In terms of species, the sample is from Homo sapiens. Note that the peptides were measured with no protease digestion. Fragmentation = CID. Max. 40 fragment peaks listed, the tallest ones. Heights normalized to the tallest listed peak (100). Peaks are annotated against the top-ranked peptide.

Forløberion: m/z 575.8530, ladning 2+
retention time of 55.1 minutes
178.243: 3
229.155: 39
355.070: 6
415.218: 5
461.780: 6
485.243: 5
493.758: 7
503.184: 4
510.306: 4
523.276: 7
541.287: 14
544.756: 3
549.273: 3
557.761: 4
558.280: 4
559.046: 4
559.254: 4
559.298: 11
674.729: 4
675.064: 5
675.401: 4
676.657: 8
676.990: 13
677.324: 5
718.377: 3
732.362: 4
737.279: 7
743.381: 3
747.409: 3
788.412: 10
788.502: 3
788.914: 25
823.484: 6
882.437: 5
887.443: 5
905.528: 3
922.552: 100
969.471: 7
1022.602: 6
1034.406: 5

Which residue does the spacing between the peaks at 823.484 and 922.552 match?
The residue mass of valine (V) is 99.068, which matches the gap of 99.068.

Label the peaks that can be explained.
229.155 [y2+], 461.780 [b8++], 510.306 [b9++], 788.502 [y7+], 823.484 [b7+], 905.528 [b8-NH3+], 922.552 [b8+], 1022.602 [y9+]

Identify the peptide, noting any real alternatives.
{"KYAPLHLVPL": "confident, 99%"}

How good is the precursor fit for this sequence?
Calculated m/z 575.8528 implies an error of +0.4 ppm.